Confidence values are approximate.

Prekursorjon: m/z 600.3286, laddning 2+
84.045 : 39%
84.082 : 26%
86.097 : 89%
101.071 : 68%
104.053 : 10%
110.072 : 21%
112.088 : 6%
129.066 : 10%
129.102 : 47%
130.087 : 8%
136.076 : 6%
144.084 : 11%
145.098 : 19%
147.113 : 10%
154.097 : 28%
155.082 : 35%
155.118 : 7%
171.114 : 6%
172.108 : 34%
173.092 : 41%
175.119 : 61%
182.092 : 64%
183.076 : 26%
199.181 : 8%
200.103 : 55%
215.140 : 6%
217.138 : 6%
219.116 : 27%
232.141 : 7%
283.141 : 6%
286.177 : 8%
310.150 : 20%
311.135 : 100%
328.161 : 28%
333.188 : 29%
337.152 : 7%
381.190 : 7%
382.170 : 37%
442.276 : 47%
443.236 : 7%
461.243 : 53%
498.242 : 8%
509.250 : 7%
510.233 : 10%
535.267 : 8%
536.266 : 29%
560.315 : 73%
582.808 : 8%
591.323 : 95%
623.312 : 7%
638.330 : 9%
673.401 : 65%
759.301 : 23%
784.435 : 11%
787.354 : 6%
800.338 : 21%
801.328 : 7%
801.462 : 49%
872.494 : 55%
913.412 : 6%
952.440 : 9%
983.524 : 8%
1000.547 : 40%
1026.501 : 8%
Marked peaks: [(175.119, "y1 +R"), (232.141, "y2 +G"), (333.188, "y3 +T"), (461.243, "y4 +Q"), (560.315, "y5 +V"), (673.401, "y6 +L"), (801.462, "y7 +Q"), (872.494, "y8 +A"), (1000.547, "y9 +Q"), (200.103, "b2 +QA"), (328.161, "b3 +Q"), (443.236, "y4-18"), (784.435, "y7-17"), (983.524, "y9-17"), (182.092, "b2-18"), (183.076, "b2-17"), (310.150, "b3-18"), (311.135, "b3-17"), (381.190, "b4-18"), (382.170, "b4-17"), (509.250, "b5-18"), (510.233, "b5-17"), (623.312, "b6-17"), (101.071, "a1"), (172.108, "a2"), (591.323, "parent-18^2+"), (84.045, "imm Q-17"), (86.097, "imm L/I"), (112.088, "imm R-17")]
Match: QAQAQLVQTGR [99%]
Elemental formula: C49H86N18O17
Mass error: +0.7 ppm
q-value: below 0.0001
Source protein: histidine kinase (MXAN_7206, Q1CWA4)
Location: 830-840
Measured neutral mass: 1198.643 Da
Residues whose order the peaks leave open: Q1-A2

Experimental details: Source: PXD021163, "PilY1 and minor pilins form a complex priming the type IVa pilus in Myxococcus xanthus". Material from Myxococcus xanthus DK 1622 was analysed. Sample details: strain: DK1622 derivative. Digestion: trypsin. Acquired on Q Exactive.